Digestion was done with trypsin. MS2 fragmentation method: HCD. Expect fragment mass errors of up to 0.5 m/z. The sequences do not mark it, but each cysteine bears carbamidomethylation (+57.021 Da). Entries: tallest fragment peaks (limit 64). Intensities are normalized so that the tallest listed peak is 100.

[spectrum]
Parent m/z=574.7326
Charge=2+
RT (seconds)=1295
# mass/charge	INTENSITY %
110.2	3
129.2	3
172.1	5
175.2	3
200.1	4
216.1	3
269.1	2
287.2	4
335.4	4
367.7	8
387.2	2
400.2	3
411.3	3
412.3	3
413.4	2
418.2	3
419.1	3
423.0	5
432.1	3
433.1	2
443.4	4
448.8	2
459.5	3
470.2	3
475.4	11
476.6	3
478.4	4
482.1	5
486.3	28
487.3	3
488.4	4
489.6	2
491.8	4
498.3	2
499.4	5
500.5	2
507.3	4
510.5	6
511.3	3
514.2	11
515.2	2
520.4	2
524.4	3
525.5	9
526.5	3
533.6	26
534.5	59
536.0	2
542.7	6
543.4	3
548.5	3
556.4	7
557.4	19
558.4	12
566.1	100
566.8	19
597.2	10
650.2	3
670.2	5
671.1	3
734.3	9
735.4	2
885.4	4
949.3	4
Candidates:
1. QASQHDM(ox)CR 99%
Modified residues: oxidation on M7; Molecular formula: C42H69N17O17S2; Precursor mass error: +0.7 ppm; Explained intensity: 45%; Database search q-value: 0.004; Source protein: Histone deacetylase 3 (Hdac3, O88895); Position in protein: 52-60; Observed mass: 1147.451 Da; Specificity: one end was not made by the enzyme; Order not shown by the fragments: Q1-A2, M7-C8
Annotated peaks:
175.2 → y1
482.1 → y3
597.2 → y4
734.3 → y5
949.3 → y7
475.4 → y7^2
200.1 → b2
287.2 → b3
269.1 → b3-H2O
534.5 → b5-H2O
650.2 → b6-NH3
172.1 → a2
566.1 → prec-H2O^2
110.2 → immonium H
735.4 → y5+i